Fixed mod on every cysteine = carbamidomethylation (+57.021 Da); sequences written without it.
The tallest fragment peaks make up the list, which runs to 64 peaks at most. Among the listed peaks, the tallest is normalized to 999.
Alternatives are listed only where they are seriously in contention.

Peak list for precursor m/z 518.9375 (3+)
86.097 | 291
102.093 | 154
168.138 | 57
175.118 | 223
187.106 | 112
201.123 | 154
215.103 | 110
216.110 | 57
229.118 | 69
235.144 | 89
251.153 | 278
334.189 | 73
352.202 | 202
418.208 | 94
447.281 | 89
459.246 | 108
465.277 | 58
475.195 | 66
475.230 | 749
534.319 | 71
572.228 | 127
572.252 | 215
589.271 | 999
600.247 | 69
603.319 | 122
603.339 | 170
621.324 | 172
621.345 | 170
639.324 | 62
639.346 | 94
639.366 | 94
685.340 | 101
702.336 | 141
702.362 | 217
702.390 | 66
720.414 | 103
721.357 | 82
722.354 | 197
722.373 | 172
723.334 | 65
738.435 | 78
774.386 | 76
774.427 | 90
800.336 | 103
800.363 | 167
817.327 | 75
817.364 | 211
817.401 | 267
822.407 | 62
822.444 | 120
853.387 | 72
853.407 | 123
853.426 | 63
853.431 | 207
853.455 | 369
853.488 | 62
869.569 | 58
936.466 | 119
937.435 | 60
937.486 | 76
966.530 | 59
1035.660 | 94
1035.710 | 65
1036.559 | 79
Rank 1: LHTLSSVDLNGQDR
Confidence: 99%
Mods: none
Molecular formula: C64H107N21O24
Theoretical neutral mass: 1553.7798 Da
Mass error: +7.0 ppm
Bonds covered: 11 of 13
Fragment matches: 589.271: y(5), 475.230: y(4), 86.097: imm(L/I), 251.153: b(2), 175.118: y(1), 702.362: y(6), 572.252: y(5)-17, 817.364: y(7), 853.431: b(8), 352.202: b(3), 621.345: b(6)-18, 800.363: y(7)-17, 201.123: internal LS, 187.106: internal SV, 215.103: internal VD, 720.414: b(7)-18, 685.340: y(6)-17, 639.346: b(6), 418.208: y(3), 447.281: b(4)-18, 721.357: y(13)(2+), 738.435: b(7), 334.189: b(3)-18, 534.319: b(5)-18, 229.118: y(4)-18(2+), 966.530: b(9), 465.277: b(4)

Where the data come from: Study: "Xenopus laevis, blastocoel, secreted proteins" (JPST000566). The analysed material came from Xenopus laevis. The protein sample was treated with trypsin for digestion.